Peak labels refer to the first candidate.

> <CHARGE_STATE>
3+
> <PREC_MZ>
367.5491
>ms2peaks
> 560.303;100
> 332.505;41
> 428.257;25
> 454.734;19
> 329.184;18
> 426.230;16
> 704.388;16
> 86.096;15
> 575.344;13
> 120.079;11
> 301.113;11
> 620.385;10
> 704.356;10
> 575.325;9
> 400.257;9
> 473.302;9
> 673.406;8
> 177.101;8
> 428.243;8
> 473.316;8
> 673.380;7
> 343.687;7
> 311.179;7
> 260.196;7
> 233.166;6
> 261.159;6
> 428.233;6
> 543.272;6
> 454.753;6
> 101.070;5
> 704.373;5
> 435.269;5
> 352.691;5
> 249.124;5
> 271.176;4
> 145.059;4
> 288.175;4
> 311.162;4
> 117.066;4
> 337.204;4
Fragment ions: 260.196 is y2 +IK | 560.303 is y5 +GNE | 673.380 is y6 +L | 337.204 is y6^2 | 329.184 is b3 +ISQ | 428.257 is b4 +V | 543.272 is y5-NH3 | 400.257 is a4 | 301.113 is internal GNE | 86.096 is imm L/I | 101.070 is imm Q
Proposed peptide: ISQVLGNEIK
Match probability: 0.85
Runners-up: anything else, probability 0.15
PTMs: none
Theoretical neutral mass: 1099.6237 Da
Cleavages seen: 4 of 9
Source protein: Tumor protein p53-inducible protein 11 (TP53I11, O14683)
Position in protein: 44-53
Taxon: Homo sapiens
Residues the ladder does not order: I1-Q3, G6-E8, I9-K10

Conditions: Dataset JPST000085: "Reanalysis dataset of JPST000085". Source organism: Homo sapiens. Sample conditions: strain: 585A1 induced pluripotent stem cell line; material: cells. Protease for the digest: trypsin. The experiment used TripleTOF 5600 as its mass spectrometer.